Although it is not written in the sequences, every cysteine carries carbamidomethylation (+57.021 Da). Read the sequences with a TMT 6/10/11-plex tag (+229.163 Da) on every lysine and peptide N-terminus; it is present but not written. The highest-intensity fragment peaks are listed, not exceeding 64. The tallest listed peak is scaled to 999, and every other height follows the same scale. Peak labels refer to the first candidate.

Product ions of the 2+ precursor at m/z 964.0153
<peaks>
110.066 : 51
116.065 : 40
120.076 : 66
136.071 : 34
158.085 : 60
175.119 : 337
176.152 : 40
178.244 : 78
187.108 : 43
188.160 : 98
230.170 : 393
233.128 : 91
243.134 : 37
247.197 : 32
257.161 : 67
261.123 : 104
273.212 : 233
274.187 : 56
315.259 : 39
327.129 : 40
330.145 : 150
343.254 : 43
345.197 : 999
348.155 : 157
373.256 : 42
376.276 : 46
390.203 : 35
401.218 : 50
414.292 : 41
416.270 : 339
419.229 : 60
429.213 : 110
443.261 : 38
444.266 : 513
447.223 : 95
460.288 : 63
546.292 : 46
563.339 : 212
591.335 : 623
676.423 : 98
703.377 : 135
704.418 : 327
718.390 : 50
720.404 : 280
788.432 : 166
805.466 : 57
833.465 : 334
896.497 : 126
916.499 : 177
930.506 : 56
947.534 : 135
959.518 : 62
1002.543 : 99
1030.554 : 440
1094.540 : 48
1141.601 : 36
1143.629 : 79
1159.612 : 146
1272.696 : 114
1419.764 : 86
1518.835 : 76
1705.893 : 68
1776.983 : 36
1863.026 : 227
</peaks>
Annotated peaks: 175.119 = y1+; 274.187 = y2+; 373.256 = y3+; 460.288 = y4+; 720.404 = y6+; 947.534 = y8+; 345.197 = b1+; 444.266 = b2+; 591.335 = b3+; 704.418 = b4+; 833.465 = b5+; 1094.540 = b7+; 257.161 = y2-NH3+; 443.261 = y4-NH3+; 703.377 = y6-NH3+; 930.506 = y8-NH3+; 1159.612 = y10-CH4SO+; 1272.696 = y11-CH4SO+; 1419.764 = y12-CH4SO+; 1518.835 = y13-CH4SO+; 916.499 = b6-CH4SO+; 1143.629 = b8-CH4SO+; 416.270 = a2+; 563.339 = a3+; 676.423 = a4+; 805.466 = a5+; 187.108 = int(SV); 233.128 = int(PY-CO); 243.134 = int(LE); 261.123 = int(PY); 330.145 = int(PYS-H2O); 348.155 = int(PYS); 390.203 = int(FLE); 447.223 = int(PYSV); 546.292 = int(PYSVV); 230.170 = cleaved tag
Rank 1: DVFLEM[Oxidation]NIPYSVVR - very strong
Mods: oxidation on M6; Molecular formula: C85[13C]4H140N19[15N]O25S; Monoisotopic mass: 1926.0124 Da; Mass error: +1.9 ppm; Backbone bonds with an ion: 12 of 13; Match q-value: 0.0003; Source protein: Complement C5 (C5, P01031); Location: 822-835; Protein's organism: Homo sapiens; Precursor neutral mass: 1926.016 Da

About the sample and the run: Taxon: Homo sapiens. Conditions of this sample: material: secretome (cell culture supernatant). Digestion: trypsin. Data acquired on Q Exactive.